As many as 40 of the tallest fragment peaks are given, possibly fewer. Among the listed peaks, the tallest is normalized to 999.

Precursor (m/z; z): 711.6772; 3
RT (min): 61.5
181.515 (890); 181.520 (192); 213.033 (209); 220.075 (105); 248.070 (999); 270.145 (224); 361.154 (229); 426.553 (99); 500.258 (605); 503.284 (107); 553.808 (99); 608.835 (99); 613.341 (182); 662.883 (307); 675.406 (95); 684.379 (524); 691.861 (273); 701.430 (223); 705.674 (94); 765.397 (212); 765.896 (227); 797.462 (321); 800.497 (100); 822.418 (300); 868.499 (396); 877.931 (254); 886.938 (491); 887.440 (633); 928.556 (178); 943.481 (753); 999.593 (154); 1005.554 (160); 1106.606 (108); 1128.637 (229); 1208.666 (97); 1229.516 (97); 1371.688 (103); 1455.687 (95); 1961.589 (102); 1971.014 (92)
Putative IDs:
* SC[Carbamidomethyl]LENFFETHAIALPNNR	near certain, 99%
Elemental formula: C93H141N27O29S
Monoisotopic mass: 2132.0109 Da
Intensity explained: 66%
Protein's organism: Chlamydomonas reinhardtii
Observed mass: 2132.010 Da
Peak annotations:
- y(4)+, 500.26
- y(5)+, 613.34
- y(6)+, 684.38
- y(7)+, 797.46
- y(8)+, 868.50
- y(9)+, 1005.55
- y(9)++, 503.28
- y(10)+, 1106.61
- y(10)++, 553.81
- y(12)++, 691.86
- y(13)++, 765.40
- y(14)++, 822.42
- y(15)++, 886.94
- y(16)++, 943.48
- b(2)+, 248.07
- b(3)+, 361.15
- y(15)-H2O++, 877.93
- a(2)+, 220.08
- p-H2O+++, 705.67
- y(13)++ isotope, 765.90
- y(15)++ isotope, 887.44

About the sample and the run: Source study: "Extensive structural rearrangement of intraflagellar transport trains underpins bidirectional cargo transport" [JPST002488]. Source organism: Chlamydomonas reinhardtii. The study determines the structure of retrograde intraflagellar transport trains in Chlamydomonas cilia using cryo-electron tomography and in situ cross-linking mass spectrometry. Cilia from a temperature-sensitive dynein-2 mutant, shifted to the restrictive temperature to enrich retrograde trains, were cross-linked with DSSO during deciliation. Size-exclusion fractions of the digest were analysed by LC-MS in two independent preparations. Sample details: strain: CC-4422 (dhc1b-3, mt+); genotype: dhc1b-3 temperature-sensitive dynein-2 heavy chain mutant; material: cilia; treatment: 34 °C for 10 hours, in situ DSSO cross-linking; medium: Tris-acetate-phosphate (TAP); extract: DSSO cross-linked peptides, size exclusion chromatography fraction; fraction: SEC C4. Proteolytic enzyme: trypsin. For these measurements the instrument was Orbitrap Eclipse.